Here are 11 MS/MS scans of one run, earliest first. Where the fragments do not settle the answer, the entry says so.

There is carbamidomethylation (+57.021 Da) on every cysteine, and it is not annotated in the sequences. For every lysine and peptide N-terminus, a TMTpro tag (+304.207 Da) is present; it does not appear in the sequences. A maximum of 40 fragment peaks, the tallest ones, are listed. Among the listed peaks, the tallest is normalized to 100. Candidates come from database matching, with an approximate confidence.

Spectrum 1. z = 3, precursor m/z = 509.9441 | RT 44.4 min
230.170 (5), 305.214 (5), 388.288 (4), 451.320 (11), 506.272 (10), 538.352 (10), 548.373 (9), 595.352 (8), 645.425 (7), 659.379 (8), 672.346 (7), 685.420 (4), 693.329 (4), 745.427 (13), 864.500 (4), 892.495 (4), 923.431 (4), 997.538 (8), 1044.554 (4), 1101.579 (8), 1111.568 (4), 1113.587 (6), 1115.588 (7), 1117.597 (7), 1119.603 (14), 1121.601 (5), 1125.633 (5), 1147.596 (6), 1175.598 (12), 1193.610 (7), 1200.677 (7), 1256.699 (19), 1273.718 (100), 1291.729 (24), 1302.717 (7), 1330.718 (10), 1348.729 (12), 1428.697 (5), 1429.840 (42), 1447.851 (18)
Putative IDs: {"RSQS(+79.97)FSK": 0.85, "RS(+79.97)QSFSK": 0.05}
Annotation, taking the likeliest candidate: b4-H3PO4 (745.427); y1 (451.320); y2 (538.352); b3-NH3 (659.379); tag ion (305.214); y3 (685.420); b5-H3PO4 (892.495)

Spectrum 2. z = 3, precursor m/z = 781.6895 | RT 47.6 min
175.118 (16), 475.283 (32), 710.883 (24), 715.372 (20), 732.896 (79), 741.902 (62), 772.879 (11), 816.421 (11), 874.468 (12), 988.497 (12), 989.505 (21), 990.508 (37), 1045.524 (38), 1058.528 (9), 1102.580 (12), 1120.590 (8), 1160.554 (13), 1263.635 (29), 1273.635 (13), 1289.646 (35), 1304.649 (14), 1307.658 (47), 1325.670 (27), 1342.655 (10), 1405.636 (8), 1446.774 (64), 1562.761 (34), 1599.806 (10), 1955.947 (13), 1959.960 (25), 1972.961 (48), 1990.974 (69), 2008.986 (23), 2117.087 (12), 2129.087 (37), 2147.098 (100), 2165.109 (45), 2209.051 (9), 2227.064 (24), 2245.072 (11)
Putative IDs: {"S(+79.97)SSTRS(+79.97)IDTQTPSVQER": 0.30, "SS(+79.97)STRS(+79.97)IDTQTPSVQER": 0.15, "SSS(+79.97)TRS(+79.97)IDTQTPSVQER": 0.15, "S(+79.97)S(+79.97)STRSIDTQTPSVQER": 0.05}
Annotation, taking the likeliest candidate: y9 (1045.524); y6 (715.372); y1 (175.118); y10 (1160.554); y11 (1273.635); y7 (816.421); y14-H3PO4 (1599.806); y12-H3PO4 (1342.655)

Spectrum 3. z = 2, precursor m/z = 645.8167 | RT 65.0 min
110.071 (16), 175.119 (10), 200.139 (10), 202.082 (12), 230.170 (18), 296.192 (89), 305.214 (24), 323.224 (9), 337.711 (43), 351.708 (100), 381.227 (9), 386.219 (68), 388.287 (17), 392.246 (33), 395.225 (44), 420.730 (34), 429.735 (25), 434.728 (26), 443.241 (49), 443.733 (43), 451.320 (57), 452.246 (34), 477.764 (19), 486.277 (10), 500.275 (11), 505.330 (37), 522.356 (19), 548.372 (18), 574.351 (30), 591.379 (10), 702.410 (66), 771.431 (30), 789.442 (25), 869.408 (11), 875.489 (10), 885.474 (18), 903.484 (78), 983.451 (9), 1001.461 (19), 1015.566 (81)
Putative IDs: {"SLS(+79.97)QSNLAS": 0.99}
Annotation: b6-H3PO4 (903.484); b4-H3PO4 (702.410); b2 (505.330); b1 (392.246); b3-H3PO4 (574.351); b5-H3PO4 (789.442); tag ion (305.214); b6 (1001.461); b5-H2O (869.408); b6-H2O (983.451)

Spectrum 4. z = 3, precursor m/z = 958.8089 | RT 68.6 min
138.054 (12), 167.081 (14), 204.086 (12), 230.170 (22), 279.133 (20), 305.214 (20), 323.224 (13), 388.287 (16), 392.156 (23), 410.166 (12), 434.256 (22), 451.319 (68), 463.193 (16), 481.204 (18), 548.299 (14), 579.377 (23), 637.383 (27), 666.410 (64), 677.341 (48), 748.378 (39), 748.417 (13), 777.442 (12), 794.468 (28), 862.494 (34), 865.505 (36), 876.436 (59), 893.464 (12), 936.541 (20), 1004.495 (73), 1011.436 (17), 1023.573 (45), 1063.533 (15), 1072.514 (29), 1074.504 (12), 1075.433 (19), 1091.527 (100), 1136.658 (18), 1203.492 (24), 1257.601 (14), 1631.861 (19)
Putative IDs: {"ENEAQQSPS(+79.97)PNTALSAAQSQK": 0.90, "ENEAQQSPSPNT(+79.97)ALSAAQSQK": 0.05}
Annotation, taking the likeliest candidate: b7 (1091.527); b6 (1004.495); y1 (451.319); y3 (666.410); b5 (876.436); b3 (677.341); y7 (1023.573); b4 (748.378); y5 (865.505); y4 (794.468); y2 (579.377); b1 (434.256); tag ion (305.214); y6 (936.541); y8 (1136.658); a7 (1063.533); b2 (548.299); b9-H3PO4 (1257.601); b7-NH3 (1074.504); y4-NH3 (777.442)

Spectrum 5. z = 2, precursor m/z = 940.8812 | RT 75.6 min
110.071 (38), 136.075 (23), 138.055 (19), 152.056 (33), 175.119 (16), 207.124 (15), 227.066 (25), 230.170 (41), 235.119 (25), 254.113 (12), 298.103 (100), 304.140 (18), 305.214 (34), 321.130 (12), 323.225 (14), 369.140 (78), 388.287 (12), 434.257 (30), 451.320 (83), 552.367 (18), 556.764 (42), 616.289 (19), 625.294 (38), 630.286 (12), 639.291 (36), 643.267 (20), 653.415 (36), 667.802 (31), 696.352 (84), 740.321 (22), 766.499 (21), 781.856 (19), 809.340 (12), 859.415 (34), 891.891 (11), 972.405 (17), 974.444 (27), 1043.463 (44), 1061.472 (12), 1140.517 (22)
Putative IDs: {"EFDYDS(+79.97)PHGLDSD": 0.99}
Annotation: b3 (696.352); b6-H3PO4 (1043.463); immonium H (110.071); b8-H3PO4++ (639.291); b4 (859.415); tag ion (305.214); b9-H3PO4++ (667.802); b1 (434.257); b5 (974.444); immonium Y (136.075); y7 (740.321); b7-H3PO4 (1140.517); y6 (643.267); b11-H3PO4++ (781.856); y8-H3PO4 (809.340); precursor-H3PO4++ (891.891)

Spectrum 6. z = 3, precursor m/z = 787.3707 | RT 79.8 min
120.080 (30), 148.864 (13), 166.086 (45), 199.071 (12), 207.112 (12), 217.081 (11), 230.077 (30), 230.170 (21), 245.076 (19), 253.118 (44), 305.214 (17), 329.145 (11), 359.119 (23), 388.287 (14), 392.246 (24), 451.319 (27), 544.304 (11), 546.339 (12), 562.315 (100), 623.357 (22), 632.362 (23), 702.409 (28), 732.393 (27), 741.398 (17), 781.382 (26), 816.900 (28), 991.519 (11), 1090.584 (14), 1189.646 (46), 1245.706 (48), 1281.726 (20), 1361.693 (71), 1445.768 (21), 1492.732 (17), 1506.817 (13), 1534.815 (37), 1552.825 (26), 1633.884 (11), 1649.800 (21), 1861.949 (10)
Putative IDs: {"SST(+79.97)PKGDMSAVNDESF": 0.60, "SS(+79.97)TPKGDMSAVNDESF": 0.40}
Annotation, taking the likeliest candidate: b3-H3PO4 (562.315); b7 (1361.693); b5 (1189.646); y1 (166.086); y2 (253.118); internal-ND (230.077); immonium F (120.080); b10-H2O++ (816.900); internal-PKGD (702.409); b10-H3PO4 (1552.825); b1 (392.246); internal-NDE (359.119); b7-H3PO4++ (632.362); internal-DE (245.076); b8 (1492.732); b9-H3PO4++ (741.398); tag ion (305.214); internal-ES-H2O (199.071); b5-H3PO4++ (546.339); internal-VND (329.145); internal-ES (217.081)

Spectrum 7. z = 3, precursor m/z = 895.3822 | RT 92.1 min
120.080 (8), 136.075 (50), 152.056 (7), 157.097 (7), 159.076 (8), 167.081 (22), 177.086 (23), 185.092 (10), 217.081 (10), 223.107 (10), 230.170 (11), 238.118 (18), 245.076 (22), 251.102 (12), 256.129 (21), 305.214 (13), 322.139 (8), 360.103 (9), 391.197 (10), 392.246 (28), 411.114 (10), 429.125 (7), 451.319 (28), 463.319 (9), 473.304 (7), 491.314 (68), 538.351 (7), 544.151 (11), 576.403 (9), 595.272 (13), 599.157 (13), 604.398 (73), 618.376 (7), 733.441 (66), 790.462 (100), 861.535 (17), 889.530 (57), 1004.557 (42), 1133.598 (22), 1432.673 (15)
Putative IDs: {"SVIEGVDEDS(+79.97)DLSDDEPSAYSA": 0.65, "SVIEGVDEDSDLS(+79.97)DDEPSAYSA": 0.30}
Annotation, taking the likeliest candidate: b5 (790.462); b3 (604.398); b2 (491.314); b4 (733.441); b6 (889.530); immonium Y (136.075); b7 (1004.557); b1 (392.246); y2 (177.086); b8 (1133.598); internal-DE (245.076); internal-PS-H2O (167.081); internal-PSA (256.129); internal-PSA-H2O (238.118); a6 (861.535); b11-H3PO4 (1432.673); y6 (595.272); tag ion (305.214); internal-YS (251.102); internal-YS-CO (223.107); internal-PS (185.092); internal-DE-CO (217.081); internal-DED (360.103); a3 (576.403); a2 (463.319); y2-H2O (159.076); y3-H2O (322.139); internal-GV (157.097); b2-H2O (473.304)

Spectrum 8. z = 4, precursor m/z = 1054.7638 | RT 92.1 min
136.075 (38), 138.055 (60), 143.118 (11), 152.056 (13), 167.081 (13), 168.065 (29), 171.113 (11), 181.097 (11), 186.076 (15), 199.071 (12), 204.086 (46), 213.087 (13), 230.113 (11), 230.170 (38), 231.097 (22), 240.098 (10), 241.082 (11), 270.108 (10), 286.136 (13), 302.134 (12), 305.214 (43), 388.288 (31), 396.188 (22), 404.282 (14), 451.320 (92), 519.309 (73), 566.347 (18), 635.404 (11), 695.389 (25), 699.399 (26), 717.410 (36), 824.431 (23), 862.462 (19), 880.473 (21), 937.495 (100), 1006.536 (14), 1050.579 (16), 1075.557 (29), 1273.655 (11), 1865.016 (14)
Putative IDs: {"VDPTYGLESSCIAGTGPDEPEKLEGS(+79.97)EEEK": 0.35, "VDPTYGLES(+79.97)SCIAGTGPDEPEKLEGSEEEK": 0.25, "VDPTYGLESS(+79.97)CIAGTGPDEPEKLEGSEEEK": 0.20, "VDPTYGLESSCIAGT(+79.97)GPDEPEKLEGSEEEK": 0.10}
Annotation, taking the likeliest candidate: b6 (937.495); y1 (451.320); b2 (519.309); tag ion (305.214); immonium Y (136.075); b4 (717.410); b4-H2O (699.399); b5 (880.473); b5-H2O (862.462); b7 (1050.579); b1 (404.282); y11-H3PO4 (1865.016); internal-DP (213.087); internal-GL (171.113); internal-AGT (230.113); internal-GL-CO (143.118); internal-GPD (270.108)

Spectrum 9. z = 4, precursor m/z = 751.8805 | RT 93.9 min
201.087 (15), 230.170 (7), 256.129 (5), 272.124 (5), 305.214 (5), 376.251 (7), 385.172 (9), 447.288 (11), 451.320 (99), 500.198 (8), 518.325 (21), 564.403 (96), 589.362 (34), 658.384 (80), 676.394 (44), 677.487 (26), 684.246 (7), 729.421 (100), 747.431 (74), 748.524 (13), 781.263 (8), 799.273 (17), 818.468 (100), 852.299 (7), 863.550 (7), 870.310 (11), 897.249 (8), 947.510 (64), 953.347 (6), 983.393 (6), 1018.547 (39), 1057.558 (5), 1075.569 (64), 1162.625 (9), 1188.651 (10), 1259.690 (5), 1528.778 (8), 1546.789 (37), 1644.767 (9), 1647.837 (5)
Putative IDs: {"AAAASAAEAGIATPGTEDS(+79.97)DDALLK": 0.75, "AAAASAAEAGIATPGT(+79.97)EDSDDALLK": 0.10, "AAAASAAEAGIAT(+79.97)PGTEDSDDALLK": 0.10}
Annotation, taking the likeliest candidate: b6-H2O (729.421); b7 (818.468); y1 (451.320); y2 (564.403); b5-H2O (658.384); b6 (747.431); b8 (947.510); b10 (1075.569); b5 (676.394); b9 (1018.547); y12-H3PO4 (1546.789); b4 (589.362); y3 (677.487); b3 (518.325); internal-AE (201.087); y4 (748.524); b2 (447.288); b11 (1188.651); internal-PGTE (385.172); y12 (1644.767); y8-H3PO4 (1162.625); internal-PGTED (500.198); y5 (863.550); b1 (376.251); internal-AAE (272.124); tag ion (305.214); y13-H3PO4 (1647.837); b10-H2O (1057.558); internal-TPG (256.129); b12 (1259.690)

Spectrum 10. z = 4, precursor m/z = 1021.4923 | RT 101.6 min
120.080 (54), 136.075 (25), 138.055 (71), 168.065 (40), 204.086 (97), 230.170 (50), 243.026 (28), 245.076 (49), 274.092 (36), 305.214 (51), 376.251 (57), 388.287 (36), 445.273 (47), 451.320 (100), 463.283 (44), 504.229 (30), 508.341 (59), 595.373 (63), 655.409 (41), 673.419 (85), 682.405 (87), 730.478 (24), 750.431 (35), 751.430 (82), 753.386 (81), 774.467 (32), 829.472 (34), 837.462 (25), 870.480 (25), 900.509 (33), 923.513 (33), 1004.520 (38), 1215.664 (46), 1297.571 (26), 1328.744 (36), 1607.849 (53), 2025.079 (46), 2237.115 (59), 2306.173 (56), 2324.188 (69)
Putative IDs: {"ASPITNDGEDEFVPS(+79.97)DGLDKDEYAFSSGK": 0.40, "AS(+79.97)PITNDGEDEFVPSDGLDKDEYAFSSGK": 0.35, "ASPIT(+79.97)NDGEDEFVPSDGLDKDEYAFSSGK": 0.10}
Annotation, taking the likeliest candidate: y1 (451.320); y4 (682.405); b4 (673.419); y3 (595.373); y2 (508.341); b1 (376.251); y16-H3PO4 (2306.173); immonium F (120.080); tag ion (305.214); internal-ED (245.076); b2-H2O (445.273); y13 (2025.079); b2 (463.283); b4-H2O (655.409); y13-NH3++ (1004.520); y5 (829.472); y6 (900.509); b5 (774.467); y10++ (870.480); immonium Y (136.075)

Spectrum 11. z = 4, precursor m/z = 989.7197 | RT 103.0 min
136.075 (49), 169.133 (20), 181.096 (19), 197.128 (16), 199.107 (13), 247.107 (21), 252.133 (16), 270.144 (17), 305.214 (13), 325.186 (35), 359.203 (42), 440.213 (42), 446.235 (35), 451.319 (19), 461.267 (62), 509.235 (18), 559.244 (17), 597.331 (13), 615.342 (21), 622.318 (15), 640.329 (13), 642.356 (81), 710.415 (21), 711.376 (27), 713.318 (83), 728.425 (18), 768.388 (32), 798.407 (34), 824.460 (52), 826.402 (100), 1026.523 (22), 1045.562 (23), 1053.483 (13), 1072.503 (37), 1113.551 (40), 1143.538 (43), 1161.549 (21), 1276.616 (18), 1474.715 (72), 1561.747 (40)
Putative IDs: {"SS(+79.97)PGLYTAPVQDSLQPTAVSPTYSSDIS(+79.97)PVSPSR": 0.80, "S(+79.97)SPGLYTAPVQDSLQPTAVSPTYSSDIS(+79.97)PVSPSR": 0.10}
Annotation, taking the likeliest candidate: b5 (826.402); b4 (713.318); y6 (642.356); y14-H3PO4 (1474.715); b2-H3PO4 (461.267); y8-H3PO4 (824.460); immonium Y (136.075); b8-H2O (1143.538); y3 (359.203); internal-PVQD (440.213); y15-H3PO4 (1561.747); y11-H3PO4 (1113.551); b7-H2O (1072.503); y4 (446.235); internal-PVQ (325.186); a5 (798.407); y7-H3PO4 (711.376); y10-H3PO4 (1026.523); b4-H3PO4 (615.342); b8 (1161.549); internal-PV-CO (169.133); internal-PT-H2O (181.096); y12-H3PO4 (1276.616); b5-H3PO4 (728.425); b2 (559.244); internal-TAP (270.144); internal-TAP-H2O (252.133); internal-PV (197.128); tag ion (305.214); internal-PT (199.107); internal-PVQDSL (640.329)

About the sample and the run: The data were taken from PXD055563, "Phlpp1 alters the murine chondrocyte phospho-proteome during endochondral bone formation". Source organism: Mus musculus. The study asks whether the phosphatases Phlpp1 and Phlpp2 regulate endochondral ossification and how their loss changes chondrocyte signaling. Chondrocytes from wild type, Phlpp1-/-, Phlpp2-/- and Phlpp1/2 double knockout mice were profiled by TMTpro-multiplexed total and phospho-proteomics, alongside transcriptomics. Cell lysis in SDS/TEAB, S-trap trypsin digestion, TMTpro labelling, basic pH fractionation into 12 concatenated fractions; part analysed as total proteome, rest Fe-NTA phosphopeptide enriched; nanoLC C18 120 min gradient, Orbitrap Eclipse DDA. The digest was prepared with trypsin.